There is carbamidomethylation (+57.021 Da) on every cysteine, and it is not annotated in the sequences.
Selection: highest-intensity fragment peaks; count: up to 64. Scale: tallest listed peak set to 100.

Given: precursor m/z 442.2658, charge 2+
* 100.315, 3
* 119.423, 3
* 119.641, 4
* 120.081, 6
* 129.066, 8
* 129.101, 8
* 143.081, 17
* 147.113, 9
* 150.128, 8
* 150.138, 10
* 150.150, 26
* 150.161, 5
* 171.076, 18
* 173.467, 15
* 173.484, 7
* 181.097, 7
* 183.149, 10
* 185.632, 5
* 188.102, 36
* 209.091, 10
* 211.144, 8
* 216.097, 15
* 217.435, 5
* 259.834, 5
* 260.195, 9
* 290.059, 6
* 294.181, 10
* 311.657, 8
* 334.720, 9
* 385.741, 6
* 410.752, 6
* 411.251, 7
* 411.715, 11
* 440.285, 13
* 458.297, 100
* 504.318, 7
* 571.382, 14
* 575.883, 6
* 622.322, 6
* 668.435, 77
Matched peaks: 129.10: y1-H2O, 147.11: y1, 183.15: int. PI-CO, 188.10: a2, 211.14: int. PI, 216.10: b2, 260.20: y2, 334.72: y6++, 440.29: y4-H2O, 458.30: y4, 571.38: y5, 668.44: y6
Match: NTPIPTIK (confidence 0.99)
Modified residues: none | Matched intensity: 57% | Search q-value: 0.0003 | Stretches of unproven order: N1-T2, P5-T6

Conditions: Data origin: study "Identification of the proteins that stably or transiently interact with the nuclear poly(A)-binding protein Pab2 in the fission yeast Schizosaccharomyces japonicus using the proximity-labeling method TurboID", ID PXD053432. Taxonomy: Schizosaccharomyces japonicus. Experimental condition: material: vegetative cells; genotype: Pab2-TurboID fusion; treatment: bait: Pab2-TurboID proximity labeling; extract: streptavidin enrichment of biotinylated proteins. For digestion, trypsin was used. Instrument and fragmentation method: Orbitrap Fusion, HCD.